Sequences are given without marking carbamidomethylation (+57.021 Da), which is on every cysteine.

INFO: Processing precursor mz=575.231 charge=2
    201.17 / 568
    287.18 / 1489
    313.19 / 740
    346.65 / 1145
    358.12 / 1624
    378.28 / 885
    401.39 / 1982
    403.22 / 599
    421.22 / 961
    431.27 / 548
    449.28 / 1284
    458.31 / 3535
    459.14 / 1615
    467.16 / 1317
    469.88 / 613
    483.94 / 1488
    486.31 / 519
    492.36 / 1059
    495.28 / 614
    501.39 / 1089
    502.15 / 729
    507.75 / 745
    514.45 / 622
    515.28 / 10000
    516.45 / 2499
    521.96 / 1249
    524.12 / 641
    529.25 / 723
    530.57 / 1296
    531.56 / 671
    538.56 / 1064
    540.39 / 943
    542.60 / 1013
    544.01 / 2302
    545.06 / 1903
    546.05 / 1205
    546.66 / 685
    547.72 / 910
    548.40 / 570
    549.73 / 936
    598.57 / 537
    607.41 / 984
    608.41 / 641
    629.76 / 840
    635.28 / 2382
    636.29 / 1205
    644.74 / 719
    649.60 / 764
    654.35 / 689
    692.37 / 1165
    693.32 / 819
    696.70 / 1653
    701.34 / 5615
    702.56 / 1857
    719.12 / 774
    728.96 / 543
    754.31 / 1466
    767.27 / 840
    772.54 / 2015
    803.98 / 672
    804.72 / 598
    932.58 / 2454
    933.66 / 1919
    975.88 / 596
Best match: GCCAWGGPER
Conf.: 0.99
Bond coverage: 6 of 9
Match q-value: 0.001
Organism: Gallus gallus
Measured neutral mass: 1148.447 Da
Residues whose order the peaks leave open: G1-C2, P8-R10
Assignments: 201.17 [b2-NH3], 378.28 [b3], 401.39 [y3], 421.22 [a4], 431.27 [b4-H2O], 449.28 [b4], 458.31 [y4], 515.28 [y5], 516.45 [y5 M+1], 635.28 [b5], 636.29 [b5 M+1], 692.37 [b6], 701.34 [y6], 772.54 [y7], 932.58 [y8]

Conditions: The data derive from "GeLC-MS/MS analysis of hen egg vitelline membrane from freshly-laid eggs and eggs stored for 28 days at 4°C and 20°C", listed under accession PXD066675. The sample was taken from Gallus gallus. The study asks how the proteome of the hen egg vitelline membrane changes during 28 days of egg storage at 4 °C and at 20 °C. Membranes from freshly laid eggs and from stored eggs were pooled (six pools of four eggs per condition) and analysed by label-free GeLC-MS/MS in technical triplicate. Conditions of this sample: strain: Lohmann Tradition laying hens; material: egg vitelline membrane; time: 28 days storage; treatment: storage at 20 °C. Digest: trypsin. Instrument of acquisition: LTQ Orbitrap Velos. The fragment scans are low resolution (about ±0.5 m/z).